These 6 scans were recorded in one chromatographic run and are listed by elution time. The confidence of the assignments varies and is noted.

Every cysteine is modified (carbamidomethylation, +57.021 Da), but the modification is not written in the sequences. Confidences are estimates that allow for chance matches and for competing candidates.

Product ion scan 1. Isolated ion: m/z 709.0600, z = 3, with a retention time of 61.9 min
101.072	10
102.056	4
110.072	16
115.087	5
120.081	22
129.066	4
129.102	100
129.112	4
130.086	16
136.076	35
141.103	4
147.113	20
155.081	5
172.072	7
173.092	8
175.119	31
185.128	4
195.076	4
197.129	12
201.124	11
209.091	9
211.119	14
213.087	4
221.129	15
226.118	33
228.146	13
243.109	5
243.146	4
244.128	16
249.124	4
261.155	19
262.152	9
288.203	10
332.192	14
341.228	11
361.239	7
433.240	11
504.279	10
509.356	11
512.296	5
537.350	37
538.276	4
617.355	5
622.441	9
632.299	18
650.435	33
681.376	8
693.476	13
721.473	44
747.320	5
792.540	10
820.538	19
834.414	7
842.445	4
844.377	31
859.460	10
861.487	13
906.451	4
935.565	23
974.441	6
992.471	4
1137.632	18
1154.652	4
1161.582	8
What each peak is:
ion	m/z
y1	147.113
y2	261.155
y3	332.192
y4	433.240
y5	504.279
y6	617.355
y8	859.460
b2	228.146
b3	341.228
b5	537.350
b6	650.435
b7	721.473
b7(2+)	361.239
b8	820.538
b9	935.565
b11	1137.632
y1-H2O	129.102
y1-NH3	130.086
y2-H2O	243.146
y2-NH3	244.128
y8-NH3	842.445
b2-NH3	211.119
b13-H2O(2+)	681.376
a5	509.356
a6	622.441
a7	693.476
a8	792.540
imm(Q)	101.072
imm(R)	129.112
Sequence: ARIPVIAVDSDKNQLATANK isolated at M+1
Estimated probability: 0.70
Runners-up: ARIPVIAVDSDKN[+0.9840]QLATANK [0.10]; ARIPVIAVDSDKNQ[+0.9840]LATANK [0.10]

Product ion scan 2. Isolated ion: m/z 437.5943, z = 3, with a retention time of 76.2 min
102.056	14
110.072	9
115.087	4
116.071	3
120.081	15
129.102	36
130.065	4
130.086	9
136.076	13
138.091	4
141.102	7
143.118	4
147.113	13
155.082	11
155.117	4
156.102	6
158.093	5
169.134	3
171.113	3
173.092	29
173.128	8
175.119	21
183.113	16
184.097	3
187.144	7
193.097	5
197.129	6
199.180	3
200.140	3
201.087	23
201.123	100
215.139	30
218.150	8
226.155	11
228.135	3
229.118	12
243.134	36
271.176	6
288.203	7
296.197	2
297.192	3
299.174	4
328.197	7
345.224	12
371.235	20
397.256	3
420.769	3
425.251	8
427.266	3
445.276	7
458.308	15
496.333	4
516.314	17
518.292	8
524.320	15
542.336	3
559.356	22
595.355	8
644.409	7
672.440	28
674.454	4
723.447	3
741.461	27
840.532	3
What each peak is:
ion	m/z
y1	147.113
y2	218.150
y5	445.276
y6	516.314
y7	644.409
y8	741.461
y8(2+)	371.235
y9	840.532
y9(2+)	420.769
b2	229.118
y1-H2O	129.102
y1-NH3	130.086
y2-H2O	200.140
a2	201.123
internal GAV	228.135
internal PKA	297.192
internal AGAV	299.174
internal KAGA	328.197
internal PKAGA	425.251
internal PKAGAV	524.320
imm(E)	102.056
Sequence: DLLEVPKAGAVAK
Estimated probability: 0.99

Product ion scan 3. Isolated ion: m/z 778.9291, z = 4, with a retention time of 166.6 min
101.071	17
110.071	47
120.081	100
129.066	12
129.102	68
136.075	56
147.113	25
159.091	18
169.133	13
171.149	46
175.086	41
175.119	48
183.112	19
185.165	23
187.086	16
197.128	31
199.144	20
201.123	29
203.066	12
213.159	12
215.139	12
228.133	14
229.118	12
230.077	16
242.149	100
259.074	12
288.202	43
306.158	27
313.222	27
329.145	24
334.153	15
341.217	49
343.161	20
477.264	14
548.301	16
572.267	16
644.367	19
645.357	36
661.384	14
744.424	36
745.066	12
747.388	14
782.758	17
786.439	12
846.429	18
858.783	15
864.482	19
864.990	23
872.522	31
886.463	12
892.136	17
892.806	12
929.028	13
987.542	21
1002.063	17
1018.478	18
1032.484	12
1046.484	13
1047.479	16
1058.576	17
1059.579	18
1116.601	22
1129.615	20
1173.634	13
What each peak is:
ion	m/z
y1	175.119
y2	288.202
y5	645.357
y6	744.424
y7	872.522
y8	987.542
y9	1058.576
y10	1129.615
y15(2+)	786.439
y17(2+)	864.482
y19(2+)	1002.063
y20(2+)	1059.579
y22(2+)	1116.601
y25(3+)	858.783
b2	129.066
b3	242.149
b4	341.217
a2	101.071
a4	313.222
internal VV-CO	171.149
internal SL-H2O	183.112
internal LV-CO	185.165
internal VV	199.144
internal SL	201.123
internal LV	213.159
internal LGG	228.133
internal DL	229.118
internal ND	230.077
internal VND	329.145
internal NDL	343.161
imm(F)	120.081
y17(2+) 13C	864.990
Sequence: GALVVVNDLGGDFKGVGKGSLAADKVVEEIR
Estimated probability: 0.99

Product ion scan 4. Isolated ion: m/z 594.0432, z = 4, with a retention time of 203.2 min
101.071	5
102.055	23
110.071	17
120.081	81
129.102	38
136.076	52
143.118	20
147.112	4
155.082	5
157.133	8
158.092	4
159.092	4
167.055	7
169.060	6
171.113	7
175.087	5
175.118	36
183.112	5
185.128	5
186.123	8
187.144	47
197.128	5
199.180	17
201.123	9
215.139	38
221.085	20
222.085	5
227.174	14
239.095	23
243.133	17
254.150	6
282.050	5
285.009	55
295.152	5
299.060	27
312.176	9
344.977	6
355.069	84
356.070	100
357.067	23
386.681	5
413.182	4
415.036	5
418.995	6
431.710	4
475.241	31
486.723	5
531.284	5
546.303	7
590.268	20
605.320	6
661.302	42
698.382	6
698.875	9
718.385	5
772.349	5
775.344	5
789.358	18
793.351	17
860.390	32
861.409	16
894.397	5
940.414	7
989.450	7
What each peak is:
ion	m/z
y1	175.118
y2	312.176
y3	475.241
y4	590.268
y5	661.302
y6	789.358
y7	860.390
y8	989.450
y1-NH3	158.092
y2-NH3	295.152
y6-NH3	772.349
b2-H2O	169.060
b7-H2O	793.351
b8-H2O	940.414
a1	102.055
imm(Q)	101.071
imm(H)	110.071
imm(F)	120.081
imm(Y)	136.076
Sequence: EGEYGKFFVTLLEAQADYHR
Estimated probability: 0.90

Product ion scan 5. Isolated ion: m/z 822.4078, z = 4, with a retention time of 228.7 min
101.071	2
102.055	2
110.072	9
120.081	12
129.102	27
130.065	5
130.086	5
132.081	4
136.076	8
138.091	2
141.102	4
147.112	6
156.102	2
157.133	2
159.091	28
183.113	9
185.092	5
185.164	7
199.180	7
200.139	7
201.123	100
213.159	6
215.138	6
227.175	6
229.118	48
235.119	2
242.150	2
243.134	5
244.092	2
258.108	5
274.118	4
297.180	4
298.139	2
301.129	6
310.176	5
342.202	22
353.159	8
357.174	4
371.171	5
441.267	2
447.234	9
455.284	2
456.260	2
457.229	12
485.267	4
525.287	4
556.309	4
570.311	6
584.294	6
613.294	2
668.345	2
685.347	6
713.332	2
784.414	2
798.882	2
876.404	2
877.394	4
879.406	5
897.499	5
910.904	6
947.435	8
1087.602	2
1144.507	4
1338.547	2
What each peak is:
ion	m/z
y1	147.112
y2	310.176
y3	447.234
y4	584.294
y5	713.332
y5(2+)	357.174
y6	876.404
y7	947.435
y14(2+)	910.904
b2	229.118
b3	342.202
b4	457.229
b5	570.311
y1-H2O	129.102
y1-NH3	130.086
a2	201.123
internal PS	185.092
internal LV-CO	185.164
internal LL-CO	199.180
internal AK	200.139
internal LV	213.159
internal LE-CO	215.138
internal LL	227.175
internal LE	243.134
internal EN	244.092
internal QE	258.108
internal SW	274.118
internal HY	301.129
internal PSW-H2O	353.159
internal PSW	371.171
internal DLLV	441.267
internal LLDL	455.284
internal PSWLE	613.294
imm(Q)	101.071
imm(E)	102.055
imm(H)	110.072
imm(Y)	136.076
imm(W)	159.091
Sequence: DLLDLLVEAKQEVPSWLENM[+15.9949]AYEHHYK
Estimated probability: 0.90

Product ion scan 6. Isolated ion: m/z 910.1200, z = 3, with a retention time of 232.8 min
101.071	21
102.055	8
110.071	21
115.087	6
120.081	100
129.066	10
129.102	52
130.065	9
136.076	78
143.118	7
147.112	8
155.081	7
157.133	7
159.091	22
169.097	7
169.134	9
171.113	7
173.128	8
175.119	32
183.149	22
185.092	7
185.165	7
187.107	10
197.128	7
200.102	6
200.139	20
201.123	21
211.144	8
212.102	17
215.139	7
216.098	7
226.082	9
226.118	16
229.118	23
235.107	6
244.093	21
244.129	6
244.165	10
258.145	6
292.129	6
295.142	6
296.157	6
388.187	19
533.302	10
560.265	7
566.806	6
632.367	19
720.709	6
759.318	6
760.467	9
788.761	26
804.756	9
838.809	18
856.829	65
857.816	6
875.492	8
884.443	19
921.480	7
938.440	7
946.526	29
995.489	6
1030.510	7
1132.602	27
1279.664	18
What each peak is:
ion	m/z
y1	175.119
y5	533.302
y6	632.367
y7	760.467
y8	875.492
y9	946.526
y10	1132.602
y10(2+)	566.806
y11	1279.664
y16(2+)	921.480
b3	388.187
b6	759.318
internal VAS	258.145
imm(Q)	101.071
imm(F)	120.081
imm(Y)	136.076
imm(W)	159.091
Sequence: [-17.0265]-QYLDQQQYQSALFWADKVASLSR
Estimated probability: 0.99

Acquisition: Organism: Homo sapiens. The sample: material: fibroblast cells; treatment: interleukin 1-beta; extract: nuclear protein fraction; method: data-dependent LC-MS/MS, Q Exactive, label-free. The proteins had been digested by trypsin. For these spectra the fragmentation method was HCD.